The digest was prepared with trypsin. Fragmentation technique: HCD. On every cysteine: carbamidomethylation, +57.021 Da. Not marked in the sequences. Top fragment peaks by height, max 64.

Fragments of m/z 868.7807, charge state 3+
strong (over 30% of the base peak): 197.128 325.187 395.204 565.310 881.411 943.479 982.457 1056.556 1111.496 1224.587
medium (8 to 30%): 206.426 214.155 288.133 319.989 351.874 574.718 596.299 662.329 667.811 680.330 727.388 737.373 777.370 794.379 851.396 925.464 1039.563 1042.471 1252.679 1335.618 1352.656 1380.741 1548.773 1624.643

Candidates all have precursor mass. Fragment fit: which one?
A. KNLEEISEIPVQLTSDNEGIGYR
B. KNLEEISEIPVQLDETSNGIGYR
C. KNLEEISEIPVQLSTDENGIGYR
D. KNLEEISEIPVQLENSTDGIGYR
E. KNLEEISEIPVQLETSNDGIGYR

Candidate E. Looking at matched b and y ions, we get 11 for A, 11 for B, 11 for C, 13 for D and 15 for E.

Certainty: confident, 99%
Assigned peaks:
| m/z | ion |
|---|---|
| 395.204 | y3 |
| 565.310 | y5 |
| 680.330 | y6 |
| 794.379 | y7 |
| 881.411 | y8 |
| 982.457 | y9 |
| 1111.496 | y10 |
| 1224.587 | y11 |
| 1352.656 | y12 |
| 1548.773 | y14 |
| 727.388 | b6 |
| 943.479 | b8 |
| 1056.556 | b9 |
| 1252.679 | b11 |
| 1380.741 | b12 |
| 662.329 | y6-H2O |
| 1335.618 | y12-NH3 |
| 667.811 | y12-H2O^2 |
| 596.299 | b5-H2O |
| 925.464 | b8-H2O |
| 197.128 | internal PV |
| 325.187 | internal PVQ |